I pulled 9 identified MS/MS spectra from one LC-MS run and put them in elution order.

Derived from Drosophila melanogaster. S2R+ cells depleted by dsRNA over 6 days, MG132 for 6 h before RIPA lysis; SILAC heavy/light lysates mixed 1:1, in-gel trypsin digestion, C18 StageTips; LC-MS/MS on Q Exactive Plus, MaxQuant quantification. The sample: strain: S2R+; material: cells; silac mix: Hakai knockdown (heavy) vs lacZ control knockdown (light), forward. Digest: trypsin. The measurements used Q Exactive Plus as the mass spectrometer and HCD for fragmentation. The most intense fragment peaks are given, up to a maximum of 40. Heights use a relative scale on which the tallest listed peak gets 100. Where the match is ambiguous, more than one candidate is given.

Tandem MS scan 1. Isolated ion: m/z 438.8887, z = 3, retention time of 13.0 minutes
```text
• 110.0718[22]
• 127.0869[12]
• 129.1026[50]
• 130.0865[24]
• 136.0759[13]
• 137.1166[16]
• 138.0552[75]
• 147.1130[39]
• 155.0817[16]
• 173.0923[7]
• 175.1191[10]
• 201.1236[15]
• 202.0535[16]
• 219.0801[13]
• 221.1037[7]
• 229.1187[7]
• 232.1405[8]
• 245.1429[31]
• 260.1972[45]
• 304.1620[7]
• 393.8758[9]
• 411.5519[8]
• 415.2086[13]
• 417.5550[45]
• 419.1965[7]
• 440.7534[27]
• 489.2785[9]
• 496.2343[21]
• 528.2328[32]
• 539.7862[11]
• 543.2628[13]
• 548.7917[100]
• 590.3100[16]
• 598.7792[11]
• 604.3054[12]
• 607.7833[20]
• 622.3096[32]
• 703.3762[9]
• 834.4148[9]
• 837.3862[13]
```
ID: AM[+15.9949]SEHRTPEIK
Confidence: 99%
Mass error: +3.4 ppm
Cleavages seen: 5 of 10
Protein: Stress-induced-phosphoprotein 1 (Stip1, Q9VPN5)
Peak labels: 147.11 [y(1)]; 260.20 [y(2)]; 440.75 [y(7)++]; 548.79 [y(9)++]; 622.31 [y(10)++]; 415.21 [y(10)+++]; 219.08 [b(2)]; 528.23 [b(9)++]; 129.10 [y(1)-H2O]; 130.09 [y(1)-NH3]; 539.79 [y(9)-H2O++]; 590.31 [y(10)-CH4SO++]; 155.08 [b(2)-CH4SO]; 417.56 [prec-CH4SO+++]; 110.07 [immonium H]

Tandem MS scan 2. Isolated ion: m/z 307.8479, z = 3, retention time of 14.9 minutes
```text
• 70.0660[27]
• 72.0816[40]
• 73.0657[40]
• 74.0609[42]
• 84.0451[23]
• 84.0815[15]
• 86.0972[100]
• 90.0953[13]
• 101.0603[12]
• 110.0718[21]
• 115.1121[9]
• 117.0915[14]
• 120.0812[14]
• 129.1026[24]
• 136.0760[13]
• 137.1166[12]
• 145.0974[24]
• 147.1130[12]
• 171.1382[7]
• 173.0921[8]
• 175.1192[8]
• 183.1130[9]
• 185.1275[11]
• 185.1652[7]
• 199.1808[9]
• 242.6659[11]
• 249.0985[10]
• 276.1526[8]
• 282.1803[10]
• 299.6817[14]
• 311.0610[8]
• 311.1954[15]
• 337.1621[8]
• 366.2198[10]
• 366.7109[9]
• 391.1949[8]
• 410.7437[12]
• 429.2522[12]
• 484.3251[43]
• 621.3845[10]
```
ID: TAQHPVLR
Confidence: 99%
Mass error: +2.9 ppm
Cleavages seen: 5 of 7
Peak labels: 175.12 [y(1)]; 484.33 [y(4)]; 242.67 [y(4)++]; 621.38 [y(5)]; 311.20 [y(5)++]; 410.74 [y(7)++]; 173.09 [b(2)]; 366.71 [y(6)-NH3++]; 74.06 [a(1)]; 145.10 [a(2)]; 337.16 [int AQH]; 70.07 [immonium P]; 72.08 [immonium V]; 84.05 [immonium Q-NH3]; 86.10 [immonium L/I]; 110.07 [immonium H]

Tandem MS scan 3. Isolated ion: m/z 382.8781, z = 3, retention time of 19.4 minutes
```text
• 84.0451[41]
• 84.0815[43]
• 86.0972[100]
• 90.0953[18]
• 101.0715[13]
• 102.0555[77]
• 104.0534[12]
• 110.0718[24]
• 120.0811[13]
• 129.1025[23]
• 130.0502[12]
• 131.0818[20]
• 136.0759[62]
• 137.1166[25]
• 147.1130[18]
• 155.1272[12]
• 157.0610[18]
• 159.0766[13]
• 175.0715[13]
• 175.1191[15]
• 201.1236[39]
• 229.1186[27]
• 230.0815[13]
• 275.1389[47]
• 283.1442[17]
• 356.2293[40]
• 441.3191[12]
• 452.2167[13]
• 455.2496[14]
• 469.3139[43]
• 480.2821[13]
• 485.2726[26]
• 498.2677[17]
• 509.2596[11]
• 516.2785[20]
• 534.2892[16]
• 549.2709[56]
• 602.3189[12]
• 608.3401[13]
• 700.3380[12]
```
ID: KAGVLEPAM[+15.9949]SK
Confidence: 98%
Mass error: +0.9 ppm
Cleavages seen: 5 of 10
Protein: T-complex protein 1 subunit alpha (CCT1, P12613)
Peak labels: 147.11 [y(1)]; 452.22 [y(4)]; 549.27 [y(5)]; 275.14 [y(5)++]; 356.23 [b(4)]; 469.31 [b(5)]; 129.10 [y(1)-H2O]; 485.27 [y(5)-CH4SO]; 120.08 [b(3)-H2O++]; 441.32 [a(5)]; 84.05 [immonium E-H2O]; 84.08 [immonium K-NH3]; 86.10 [immonium L/I]; 102.06 [immonium E]; 104.05 [immonium M]

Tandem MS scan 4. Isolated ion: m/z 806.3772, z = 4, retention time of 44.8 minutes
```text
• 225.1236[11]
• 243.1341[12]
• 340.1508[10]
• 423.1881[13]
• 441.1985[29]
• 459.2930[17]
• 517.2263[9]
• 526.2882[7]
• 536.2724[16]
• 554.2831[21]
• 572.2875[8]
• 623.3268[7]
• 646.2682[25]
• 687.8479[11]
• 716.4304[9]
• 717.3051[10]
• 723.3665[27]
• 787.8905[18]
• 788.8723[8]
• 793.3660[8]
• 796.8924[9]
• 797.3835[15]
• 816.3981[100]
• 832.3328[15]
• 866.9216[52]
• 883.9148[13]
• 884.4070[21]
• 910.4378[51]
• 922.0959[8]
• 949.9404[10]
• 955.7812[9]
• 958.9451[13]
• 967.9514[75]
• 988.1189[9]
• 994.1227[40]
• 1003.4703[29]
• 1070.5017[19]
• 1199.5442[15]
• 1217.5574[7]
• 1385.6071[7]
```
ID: ELDTIKEGSDEADSTGEAEQAQSDEKPSKK
Confidence: 99%
Mass error: +3.2 ppm
Cleavages seen: 15 of 29
Protein: Nuclear autoantigenic sperm protein homolog (Nasp, Q9I7K6)
Peak labels: 459.29 [y(4)]; 716.43 [y(6)]; 623.33 [y(11)++]; 687.85 [y(12)++]; 723.37 [y(13)++]; 787.89 [y(14)++]; 816.40 [y(15)++]; 866.92 [y(16)++]; 910.44 [y(17)++]; 967.95 [y(18)++]; 1003.47 [y(19)++]; 884.41 [y(25)+++]; 922.10 [y(26)+++]; 955.78 [y(27)+++]; 994.12 [y(28)+++]; 243.13 [b(2)]; 572.29 [b(5)]; 1217.56 [b(11)]; 958.95 [y(18)-H2O++]; 225.12 [b(2)-H2O]; 340.15 [b(3)-H2O]; 441.20 [b(4)-H2O]; 554.28 [b(5)-H2O]; 1070.50 [b(10)-H2O]; 1199.54 [b(11)-H2O]; 1385.61 [b(13)-H2O]

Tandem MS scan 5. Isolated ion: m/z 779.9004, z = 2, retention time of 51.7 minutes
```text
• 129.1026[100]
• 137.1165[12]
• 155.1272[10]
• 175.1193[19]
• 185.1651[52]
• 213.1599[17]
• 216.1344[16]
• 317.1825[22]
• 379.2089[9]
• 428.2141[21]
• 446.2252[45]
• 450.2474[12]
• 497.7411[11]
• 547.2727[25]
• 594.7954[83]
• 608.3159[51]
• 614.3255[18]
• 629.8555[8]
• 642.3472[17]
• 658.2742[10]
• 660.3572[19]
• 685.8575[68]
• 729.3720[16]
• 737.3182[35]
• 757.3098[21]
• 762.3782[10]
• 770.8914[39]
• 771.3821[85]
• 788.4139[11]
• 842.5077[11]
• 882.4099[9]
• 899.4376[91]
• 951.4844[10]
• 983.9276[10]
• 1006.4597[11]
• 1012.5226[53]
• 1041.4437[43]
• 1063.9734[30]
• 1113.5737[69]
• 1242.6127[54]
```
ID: TSKETIQYGTAGFR
Confidence: 99%
Mass error: +4.8 ppm
Cleavages seen: 11 of 13
Protein: Phosphoacetylglucosamine mutase (nst, Q9VTZ4)
Peak labels: 175.12 [y(1)]; 379.21 [y(3)]; 450.25 [y(4)]; 608.32 [y(6)]; 771.38 [y(7)]; 899.44 [y(8)]; 1012.52 [y(9)]; 1113.57 [y(10)]; 1242.61 [y(11)]; 685.86 [y(12)++]; 729.37 [y(13)++]; 317.18 [b(3)]; 446.23 [b(4)]; 547.27 [b(5)]; 660.36 [b(6)]; 788.41 [b(7)]; 951.48 [b(8)]; 882.41 [y(8)-NH3]; 428.21 [b(4)-H2O]; 642.35 [b(6)-H2O]; 770.89 [prec-H2O++]; 216.13 [int SK]

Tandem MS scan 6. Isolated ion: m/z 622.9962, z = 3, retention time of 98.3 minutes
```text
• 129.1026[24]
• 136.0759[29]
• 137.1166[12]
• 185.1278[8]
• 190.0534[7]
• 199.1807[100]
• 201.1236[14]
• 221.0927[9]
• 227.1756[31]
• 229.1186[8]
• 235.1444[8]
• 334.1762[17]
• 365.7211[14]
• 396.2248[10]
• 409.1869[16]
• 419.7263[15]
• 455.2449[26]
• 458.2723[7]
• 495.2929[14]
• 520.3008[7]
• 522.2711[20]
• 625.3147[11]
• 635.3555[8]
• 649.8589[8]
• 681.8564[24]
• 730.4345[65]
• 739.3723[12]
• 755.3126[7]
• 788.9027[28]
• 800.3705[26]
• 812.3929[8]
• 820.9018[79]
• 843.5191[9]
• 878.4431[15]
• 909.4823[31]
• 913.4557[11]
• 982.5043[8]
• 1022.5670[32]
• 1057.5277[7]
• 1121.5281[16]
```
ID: LIYDLKDQGGEILSM[+15.9949]R
Confidence: 99%
Mass error: +5.9 ppm
Cleavages seen: 9 of 15
Protein: histidine--tRNA ligase (HisRS, Q8IQX8)
Peak labels: 409.19 [y(3)]; 522.27 [y(4)]; 635.36 [y(5)]; 878.44 [y(8)]; 1121.53 [y(10)]; 625.31 [y(11)++]; 681.86 [y(12)++]; 739.37 [y(13)++]; 820.90 [y(14)++]; 227.18 [b(2)]; 458.27 [y(4)-CH4SO]; 1057.53 [y(10)-CH4SO]; 649.86 [y(12)-CH4SO++]; 788.90 [y(14)-CH4SO++]; 812.39 [y(14)-NH3++]; 199.18 [a(2)]; 201.12 [int LS]; 229.12 [int DL]; 136.08 [immonium Y]

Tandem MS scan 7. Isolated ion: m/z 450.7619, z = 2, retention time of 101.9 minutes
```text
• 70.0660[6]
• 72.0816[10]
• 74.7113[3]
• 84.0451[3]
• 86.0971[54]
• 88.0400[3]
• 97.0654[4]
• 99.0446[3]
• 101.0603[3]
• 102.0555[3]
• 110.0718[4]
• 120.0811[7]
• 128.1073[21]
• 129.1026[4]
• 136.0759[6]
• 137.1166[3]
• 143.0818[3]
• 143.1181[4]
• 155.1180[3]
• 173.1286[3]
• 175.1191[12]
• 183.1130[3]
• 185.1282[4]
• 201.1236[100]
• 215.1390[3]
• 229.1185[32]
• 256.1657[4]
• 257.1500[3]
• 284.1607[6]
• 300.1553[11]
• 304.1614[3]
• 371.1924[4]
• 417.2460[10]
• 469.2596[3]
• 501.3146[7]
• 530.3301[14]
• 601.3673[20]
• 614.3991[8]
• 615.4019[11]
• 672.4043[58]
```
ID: DIAALLER
Confidence: 99%
Mass error: +1.8 ppm
Cleavages seen: 6 of 7
Protein: Probable arginine--tRNA ligase, mitochondrial (ArgRS-m, Q8SXK2)
Peak labels: 175.12 [y(1)]; 304.16 [y(2)]; 417.25 [y(3)]; 530.33 [y(4)]; 601.37 [y(5)]; 672.40 [y(6)]; 229.12 [b(2)]; 300.16 [b(3)]; 371.19 [b(4)]; 88.04 [a(1)]; 201.12 [a(2)]; 143.08 [int AA]; 185.13 [int IA]; 256.17 [int IAA]; 84.05 [immonium E-H2O]; 86.10 [immonium L/I]; 102.06 [immonium E]

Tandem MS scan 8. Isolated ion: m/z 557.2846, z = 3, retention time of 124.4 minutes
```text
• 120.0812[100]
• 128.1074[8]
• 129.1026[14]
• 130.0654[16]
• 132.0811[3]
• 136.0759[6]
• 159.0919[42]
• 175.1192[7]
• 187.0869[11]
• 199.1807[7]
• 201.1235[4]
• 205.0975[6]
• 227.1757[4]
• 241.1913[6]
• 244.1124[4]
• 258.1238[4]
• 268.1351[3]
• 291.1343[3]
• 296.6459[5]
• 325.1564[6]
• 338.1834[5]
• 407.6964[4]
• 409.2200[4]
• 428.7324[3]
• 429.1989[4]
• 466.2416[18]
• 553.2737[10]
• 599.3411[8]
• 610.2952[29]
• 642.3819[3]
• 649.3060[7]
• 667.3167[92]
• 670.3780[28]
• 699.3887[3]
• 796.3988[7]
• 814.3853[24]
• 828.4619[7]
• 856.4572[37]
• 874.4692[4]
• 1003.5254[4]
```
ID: KLDLEAWFGGSGAYR
Confidence: 99%
Mass error: +3.6 ppm
Cleavages seen: 10 of 14
Protein: serine--tRNA ligase (SerRS, Q9VQL1)
Peak labels: 175.12 [y(1)]; 338.18 [y(2)]; 409.22 [y(3)]; 466.24 [y(4)]; 553.27 [y(5)]; 610.30 [y(6)]; 667.32 [y(7)]; 814.39 [y(8)]; 407.70 [y(8)++]; 599.34 [b(5)]; 670.38 [b(6)]; 856.46 [b(7)]; 428.73 [b(7)++]; 1003.53 [b(8)]; 268.14 [y(5)-H2O++]; 296.65 [y(6)-H2O++]; 649.31 [y(7)-H2O]; 325.16 [y(7)-H2O++]; 642.38 [a(6)]; 828.46 [a(7)]; 205.10 [int FG]; 258.12 [int AW]; 429.20 [int DLEA]; 120.08 [immonium F]; 136.08 [immonium Y]; 159.09 [immonium W]

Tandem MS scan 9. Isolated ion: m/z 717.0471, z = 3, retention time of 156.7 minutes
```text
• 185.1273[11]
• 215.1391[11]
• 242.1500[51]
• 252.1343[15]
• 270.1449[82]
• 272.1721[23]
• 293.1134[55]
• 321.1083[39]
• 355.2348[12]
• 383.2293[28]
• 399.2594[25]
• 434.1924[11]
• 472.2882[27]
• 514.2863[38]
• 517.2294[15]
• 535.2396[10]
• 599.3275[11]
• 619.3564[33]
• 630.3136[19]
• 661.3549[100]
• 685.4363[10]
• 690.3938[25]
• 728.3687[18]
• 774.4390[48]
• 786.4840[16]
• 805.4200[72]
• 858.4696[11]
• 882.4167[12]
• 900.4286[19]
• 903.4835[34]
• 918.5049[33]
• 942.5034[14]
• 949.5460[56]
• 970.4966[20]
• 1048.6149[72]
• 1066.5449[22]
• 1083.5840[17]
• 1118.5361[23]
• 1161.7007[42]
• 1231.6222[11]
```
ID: VGLDEGETVFALIDAFTVPR
Confidence: 90%
Mass error: +4.3 ppm
Cleavages seen: 8 of 19
Protein: DNA polymerase epsilon subunit 2 (PolE2, Q9VRQ7)
Peak labels: 272.17 [y(2)]; 472.29 [y(4)]; 619.36 [y(5)]; 690.39 [y(6)]; 805.42 [y(7)]; 918.50 [y(8)]; 900.43 [b(9)]; 1118.54 [b(11)]; 1231.62 [b(12)]; 882.42 [b(9)-H2O]